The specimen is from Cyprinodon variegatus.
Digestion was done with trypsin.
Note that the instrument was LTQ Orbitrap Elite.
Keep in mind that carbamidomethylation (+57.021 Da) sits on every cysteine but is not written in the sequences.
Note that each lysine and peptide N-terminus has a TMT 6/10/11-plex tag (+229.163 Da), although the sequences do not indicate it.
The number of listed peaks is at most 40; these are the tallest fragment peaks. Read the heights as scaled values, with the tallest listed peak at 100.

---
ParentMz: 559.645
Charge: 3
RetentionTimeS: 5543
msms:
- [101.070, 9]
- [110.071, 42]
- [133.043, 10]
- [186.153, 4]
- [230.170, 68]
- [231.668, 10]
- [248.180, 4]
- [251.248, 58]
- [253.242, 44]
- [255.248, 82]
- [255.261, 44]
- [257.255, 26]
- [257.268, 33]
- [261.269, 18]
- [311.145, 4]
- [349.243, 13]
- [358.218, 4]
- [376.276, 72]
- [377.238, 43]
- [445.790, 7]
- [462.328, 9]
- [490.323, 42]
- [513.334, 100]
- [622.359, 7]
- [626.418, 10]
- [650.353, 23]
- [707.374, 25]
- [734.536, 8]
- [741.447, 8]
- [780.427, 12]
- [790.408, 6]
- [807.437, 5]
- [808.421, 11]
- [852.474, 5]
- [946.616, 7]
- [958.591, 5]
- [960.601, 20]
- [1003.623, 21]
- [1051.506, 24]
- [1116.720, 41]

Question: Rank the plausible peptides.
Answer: FICGTQDLHK - 0.99

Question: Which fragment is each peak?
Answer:
| m/z | ion |
|---|---|
| 101.07 | immonium Q |
| 110.07 | immonium H |
| 133.04 | immonium C(cam) |
| 230.17 | tag ion |
| 349.24 | a1 |
| 376.28 | y1 |
| 377.24 | b1 |
| 462.33 | a2 |
| 490.32 | b2 |
| 513.33 | y2 |
| 622.36 | a3 |
| 626.42 | y3 |
| 650.35 | b3 |
| 707.37 | b4 |
| 741.45 | y4 |
| 780.43 | a5 |
| 790.41 | b5-H2O |
| 808.42 | b5 |
| 852.47 | y5-NH3 |
| 1051.51 | b7 |

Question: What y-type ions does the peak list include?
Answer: y1, y2, y3 and y4.